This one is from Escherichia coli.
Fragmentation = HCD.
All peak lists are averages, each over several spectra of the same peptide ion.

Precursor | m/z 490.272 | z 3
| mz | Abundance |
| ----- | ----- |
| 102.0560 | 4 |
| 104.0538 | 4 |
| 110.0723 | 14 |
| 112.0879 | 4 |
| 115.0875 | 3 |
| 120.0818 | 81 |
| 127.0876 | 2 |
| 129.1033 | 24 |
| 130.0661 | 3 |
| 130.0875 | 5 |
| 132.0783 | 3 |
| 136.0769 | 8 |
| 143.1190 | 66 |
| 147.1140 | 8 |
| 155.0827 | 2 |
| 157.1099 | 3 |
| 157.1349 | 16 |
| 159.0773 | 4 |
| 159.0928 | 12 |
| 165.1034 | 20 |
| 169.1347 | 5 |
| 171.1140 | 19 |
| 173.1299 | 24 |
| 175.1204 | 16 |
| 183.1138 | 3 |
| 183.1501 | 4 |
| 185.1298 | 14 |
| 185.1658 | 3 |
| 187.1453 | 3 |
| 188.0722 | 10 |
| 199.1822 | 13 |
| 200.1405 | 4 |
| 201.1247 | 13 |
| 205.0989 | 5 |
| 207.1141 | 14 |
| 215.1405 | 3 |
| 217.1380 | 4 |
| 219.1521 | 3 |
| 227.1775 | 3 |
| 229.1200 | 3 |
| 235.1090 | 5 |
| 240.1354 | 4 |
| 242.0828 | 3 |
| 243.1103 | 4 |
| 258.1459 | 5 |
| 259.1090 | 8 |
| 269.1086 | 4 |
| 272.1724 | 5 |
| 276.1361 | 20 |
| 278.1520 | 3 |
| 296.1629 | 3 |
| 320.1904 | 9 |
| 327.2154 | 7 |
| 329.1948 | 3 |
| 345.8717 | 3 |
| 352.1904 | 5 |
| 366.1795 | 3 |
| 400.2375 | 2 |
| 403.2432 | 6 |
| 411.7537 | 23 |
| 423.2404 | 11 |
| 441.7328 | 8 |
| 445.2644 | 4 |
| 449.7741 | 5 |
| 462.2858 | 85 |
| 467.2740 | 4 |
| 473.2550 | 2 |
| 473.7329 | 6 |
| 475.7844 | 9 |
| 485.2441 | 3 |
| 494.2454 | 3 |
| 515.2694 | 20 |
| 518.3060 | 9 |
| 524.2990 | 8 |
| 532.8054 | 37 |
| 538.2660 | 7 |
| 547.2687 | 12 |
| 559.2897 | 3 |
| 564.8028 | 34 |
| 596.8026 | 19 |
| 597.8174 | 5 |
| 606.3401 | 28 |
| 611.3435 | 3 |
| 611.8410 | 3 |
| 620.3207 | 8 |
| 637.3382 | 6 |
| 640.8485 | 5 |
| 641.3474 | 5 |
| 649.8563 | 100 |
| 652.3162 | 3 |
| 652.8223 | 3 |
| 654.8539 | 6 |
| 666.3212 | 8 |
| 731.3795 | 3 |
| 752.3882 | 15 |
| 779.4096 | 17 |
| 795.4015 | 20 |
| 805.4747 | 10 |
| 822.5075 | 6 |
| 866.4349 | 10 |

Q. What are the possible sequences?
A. GLSFNQPPSRIPR
Confidence: firm
Competing matches: nothing close

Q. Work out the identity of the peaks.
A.
imm R-NH3 112.09
imm F 120.08
a2 143.12
y1-H2O 157.11
b2 171.11
y1 175.12
b3-H2O 240.14
b3 258.15
y2 272.17
y7-NH3 2+ 403.24
y7 2+ 411.75
y8-NH3 2+ 467.27
y8 2+ 475.78
y9 2+ 532.81
y10 2+ 606.34
y11-H2O 2+ 640.85
y11-NH3 2+ 641.35
y11 2+ 649.86
y7-NH3 805.47
y7 822.51

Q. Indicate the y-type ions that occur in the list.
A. y1, y2, y7, y8, y9, y10 and y11.

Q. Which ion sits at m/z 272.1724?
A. The identity of the m/z 272.1724 peak is y2: the last 2 residues (PR), charge 1+.